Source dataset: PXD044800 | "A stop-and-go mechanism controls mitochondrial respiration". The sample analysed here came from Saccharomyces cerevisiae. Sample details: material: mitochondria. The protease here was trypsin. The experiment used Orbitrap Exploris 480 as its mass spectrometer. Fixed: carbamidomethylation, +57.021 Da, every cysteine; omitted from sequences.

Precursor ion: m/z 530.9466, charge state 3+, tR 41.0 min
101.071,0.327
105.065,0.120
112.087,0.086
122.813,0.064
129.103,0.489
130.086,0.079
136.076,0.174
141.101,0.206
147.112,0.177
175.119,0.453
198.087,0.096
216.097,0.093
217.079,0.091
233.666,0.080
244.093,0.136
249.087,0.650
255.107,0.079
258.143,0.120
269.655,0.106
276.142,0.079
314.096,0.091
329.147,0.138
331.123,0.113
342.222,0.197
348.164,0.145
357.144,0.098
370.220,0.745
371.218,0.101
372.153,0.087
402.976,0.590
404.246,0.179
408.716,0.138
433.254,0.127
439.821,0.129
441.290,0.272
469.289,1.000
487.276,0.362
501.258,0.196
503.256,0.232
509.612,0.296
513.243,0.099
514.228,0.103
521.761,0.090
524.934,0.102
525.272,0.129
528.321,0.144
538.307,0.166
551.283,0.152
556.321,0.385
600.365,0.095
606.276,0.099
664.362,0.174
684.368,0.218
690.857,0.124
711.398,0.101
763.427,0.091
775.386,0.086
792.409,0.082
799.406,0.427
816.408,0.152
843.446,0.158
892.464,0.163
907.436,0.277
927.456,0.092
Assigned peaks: 147.112 [y1 +K]; 404.246 [y3 +KE]; 551.283 [y4 +M(ox)]; 276.142 [y4^2]; 664.362 [y5 +L]; 370.220 [b4]; 469.289 [b5 +V]; 556.321 [b6 +S]; 684.368 [b7 +Q]; 799.406 [b8 +D]; 927.456 [b9 +Q]; 129.103 [y1-18]; 130.086 [y1-17]; 258.143 [y2-18]; 600.365 [y5-64]; 775.386 [y6-17]; 538.307 [b6-18]; 269.655 [b6-18^2]; 342.222 [a4]; 441.290 [a5]; 528.321 [a6]; 509.612 [p-64^3]; 524.934 [p-18^3]; 525.272 [p-17^3]; 331.123 [internal-SQD]; 101.071 [immonium Q]; 112.087 [immonium R-17]
Assignment: RGGVVSQDQLM(ox)KEK
Chance of being right: 99%
Modified residues: oxidation on M11; Error: -1.0 ppm; Matched intensity: 51%; Organism: Saccharomyces cerevisiae; Observed mass: 1589.818 Da